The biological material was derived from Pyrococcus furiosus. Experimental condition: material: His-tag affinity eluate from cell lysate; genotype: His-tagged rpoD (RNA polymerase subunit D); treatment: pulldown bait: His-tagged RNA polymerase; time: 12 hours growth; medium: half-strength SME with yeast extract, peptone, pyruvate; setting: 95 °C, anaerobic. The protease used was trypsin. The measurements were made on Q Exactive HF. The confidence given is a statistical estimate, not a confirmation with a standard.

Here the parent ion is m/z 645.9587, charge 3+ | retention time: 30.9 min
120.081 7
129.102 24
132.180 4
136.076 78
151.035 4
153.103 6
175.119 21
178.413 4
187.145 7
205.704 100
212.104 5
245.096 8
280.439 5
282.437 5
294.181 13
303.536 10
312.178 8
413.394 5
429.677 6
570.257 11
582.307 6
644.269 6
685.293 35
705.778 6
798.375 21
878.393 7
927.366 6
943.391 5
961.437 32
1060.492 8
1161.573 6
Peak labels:
175.119	y1 +R
312.178	y2 +H
570.257	y4 +EE
685.293	y5 +D
798.375	y6 +L
961.437	y7 +Y
1060.492	y8 +V
1161.573	y9 +T
212.104	b2 +NP
644.269	b6
245.096	internal PM[Oxidation]
136.076	Y immonium
Best hit: NPSTPM[Oxidation]MTVYLDEEHR 65%; NPSTPMM[Oxidation]TVYLDEEHR 30%
Same sequence; the site is what is uncertain.
Precursor neutral mass: 1934.854 Da